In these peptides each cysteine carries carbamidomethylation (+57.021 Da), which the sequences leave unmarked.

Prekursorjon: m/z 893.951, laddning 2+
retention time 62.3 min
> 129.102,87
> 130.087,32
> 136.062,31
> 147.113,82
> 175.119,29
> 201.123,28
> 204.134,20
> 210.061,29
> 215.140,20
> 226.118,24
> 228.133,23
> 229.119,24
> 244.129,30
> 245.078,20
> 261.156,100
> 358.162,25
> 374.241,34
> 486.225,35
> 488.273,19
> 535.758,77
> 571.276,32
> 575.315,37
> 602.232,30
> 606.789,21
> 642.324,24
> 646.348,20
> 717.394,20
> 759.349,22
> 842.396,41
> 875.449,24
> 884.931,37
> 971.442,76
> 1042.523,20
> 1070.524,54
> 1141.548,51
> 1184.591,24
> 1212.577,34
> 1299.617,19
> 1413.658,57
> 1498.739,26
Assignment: RQVEEAEEVAASNLNK - 99%
Theoretical neutral mass: 1785.8857 Da; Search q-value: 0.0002; Protein: Myosin-3 (myo-3, P12844); Protein's organism: Caenorhabditis elegans; Order not fixed by the main ion series: R1-E5, A6-E7
Peak identities: y1 at 147.113, y2 at 261.156, y3 at 374.241, y4 at 488.273, y5 at 575.315, y6 at 646.348, y7 at 717.394, b5 at 642.324, b7 at 842.396, b8 at 971.442, b8^2 at 486.225, b9 at 1070.524, b9^2 at 535.758, b10 at 1141.548, b10^2 at 571.276, b11 at 1212.577, b11^2 at 606.789, b12 at 1299.617, b13 at 1413.658, y1-18 at 129.102, y1-17 at 130.087, y2-17 at 244.129, a11 at 1184.591, precursor-18^2 at 884.931, int VE-28 at 201.123, int QV at 228.133, int VE at 229.119, int VEE at 358.162

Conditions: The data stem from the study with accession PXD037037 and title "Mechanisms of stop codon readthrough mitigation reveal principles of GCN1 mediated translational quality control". The study's record names Caenorhabditis elegans and Homo sapiens. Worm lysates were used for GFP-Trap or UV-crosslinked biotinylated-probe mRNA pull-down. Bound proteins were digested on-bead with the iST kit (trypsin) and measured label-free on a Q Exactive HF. Protease: trypsin. Instrument = Q Exactive HF; fragmentation = HCD.